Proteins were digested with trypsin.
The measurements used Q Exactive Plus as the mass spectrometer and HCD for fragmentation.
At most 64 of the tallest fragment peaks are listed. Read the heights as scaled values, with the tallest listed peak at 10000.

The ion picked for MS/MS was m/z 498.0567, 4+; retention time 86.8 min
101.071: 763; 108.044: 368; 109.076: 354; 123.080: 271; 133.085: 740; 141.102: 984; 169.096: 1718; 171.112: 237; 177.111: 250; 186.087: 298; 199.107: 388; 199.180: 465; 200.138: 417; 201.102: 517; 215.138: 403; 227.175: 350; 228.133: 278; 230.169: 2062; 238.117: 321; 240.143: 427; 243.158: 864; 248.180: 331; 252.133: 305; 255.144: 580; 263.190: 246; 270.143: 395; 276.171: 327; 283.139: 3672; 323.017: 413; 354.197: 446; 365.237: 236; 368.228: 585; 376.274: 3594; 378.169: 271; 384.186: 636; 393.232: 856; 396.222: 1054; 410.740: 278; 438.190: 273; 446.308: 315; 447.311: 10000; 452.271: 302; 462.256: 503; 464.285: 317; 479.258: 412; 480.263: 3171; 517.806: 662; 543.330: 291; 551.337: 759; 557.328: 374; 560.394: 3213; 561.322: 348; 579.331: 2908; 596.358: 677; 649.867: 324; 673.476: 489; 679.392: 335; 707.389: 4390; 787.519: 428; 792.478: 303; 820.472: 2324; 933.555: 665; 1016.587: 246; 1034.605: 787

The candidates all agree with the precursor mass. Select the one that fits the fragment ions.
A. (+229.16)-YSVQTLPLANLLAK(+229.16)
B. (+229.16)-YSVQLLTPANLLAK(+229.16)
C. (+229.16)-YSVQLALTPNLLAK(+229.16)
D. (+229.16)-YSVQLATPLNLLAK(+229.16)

Option B. b and y ions with a match: 9 for A, 12 for B, 10 for C and 10 for D.

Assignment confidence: 99%
Identified fragments: 376.274 y1, 447.311 y2, 560.394 y3, 673.476 y4, 787.519 y5, 393.232 b1, 480.263 b2, 579.331 b3, 707.389 b4, 820.472 b5, 933.555 b6, 1034.605 b7, 462.256 b2-18, 561.322 b3-18, 1016.587 b7-18, 365.237 a1, 452.271 a2, 551.337 a3, 679.392 a4, 792.478 a5, 141.102 internal PA-28, 169.096 internal PA, 171.112 internal TP-28, 186.087 internal AN, 199.107 internal TP, 199.180 internal LL-28, 200.138 internal VQ-28, 215.138 internal LT, 227.175 internal LL, 228.133 internal VQ, 252.133 internal TPA-18, 270.143 internal TPA, 283.139 internal PAN, 384.186 internal TPAN, 396.222 internal PANL, 101.071 Imm-Q, 230.169 tag ion